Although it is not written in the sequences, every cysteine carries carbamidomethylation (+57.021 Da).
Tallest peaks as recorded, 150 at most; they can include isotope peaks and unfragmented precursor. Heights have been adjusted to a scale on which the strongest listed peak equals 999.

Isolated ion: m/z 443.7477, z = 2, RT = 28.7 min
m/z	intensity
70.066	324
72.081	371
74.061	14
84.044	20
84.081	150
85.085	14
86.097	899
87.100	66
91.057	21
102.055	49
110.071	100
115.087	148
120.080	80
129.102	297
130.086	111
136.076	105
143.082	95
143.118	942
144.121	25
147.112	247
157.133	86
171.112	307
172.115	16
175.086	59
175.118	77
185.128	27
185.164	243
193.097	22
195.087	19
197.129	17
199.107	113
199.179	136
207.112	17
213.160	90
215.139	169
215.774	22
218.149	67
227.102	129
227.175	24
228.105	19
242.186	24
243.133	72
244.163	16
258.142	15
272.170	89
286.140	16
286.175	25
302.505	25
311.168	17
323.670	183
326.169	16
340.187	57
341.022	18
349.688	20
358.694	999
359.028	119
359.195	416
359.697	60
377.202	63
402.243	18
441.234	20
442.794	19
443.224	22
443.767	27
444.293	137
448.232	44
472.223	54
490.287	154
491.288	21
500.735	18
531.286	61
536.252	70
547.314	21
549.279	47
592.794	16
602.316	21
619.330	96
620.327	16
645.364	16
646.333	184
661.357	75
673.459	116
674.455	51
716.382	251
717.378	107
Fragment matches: Imm-P = 70.066, Imm-V = 72.081, Imm-T = 74.061, Imm-E-18 = 84.044, Imm-K-17 = 84.081, Imm-K-17 M+1 = 85.085, Imm-L/I = 86.097, Imm-L/I M+1 = 87.100, Imm-E = 102.055, y(1)-18 = 129.102, y(1)-17 = 130.086, a(2) = 143.118, a(2) M+1 = 144.121, y(1) = 147.112, b(2) = 171.112, b(2) M+1 = 172.115, int(VP) = 197.129, int(PE-28) = 199.107, int(LT) = 215.139, int(PE) = 227.102, int(PE) M+1 = 228.105, int(EL) = 243.133, y(2)-18 = 258.142, int(VPE) = 326.169, int(PEL) = 340.187, y(6)-18(2+) = 349.688, y(6)(2+) = 358.694, y(6)(2+) M+1 = 359.195, y(6)(2+) M+2 = 359.697, y(3) = 377.202, int(PELT) = 441.234, y(4) = 490.287, y(4) M+1 = 491.288, y(5) = 619.330, y(6) = 716.382
Possible sequences: {"AVPELTEK": "high"}
Mods: none | Formula: C39H67N9O14 | Calculated monoisotopic mass: 885.4807 Da | Share of listed intensity explained: 68% | Cleavages seen: 5 of 7 | Protein's organism: Nasonia vitripennis | Measured neutral mass: 885.481 Da

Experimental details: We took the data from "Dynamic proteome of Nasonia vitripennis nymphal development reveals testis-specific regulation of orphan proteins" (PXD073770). Species of origin: Nasonia vitripennis. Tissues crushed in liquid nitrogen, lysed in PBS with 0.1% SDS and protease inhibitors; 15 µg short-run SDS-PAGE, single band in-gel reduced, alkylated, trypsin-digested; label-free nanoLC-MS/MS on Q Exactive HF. Digest: trypsin. The instrument used was Q Exactive HF.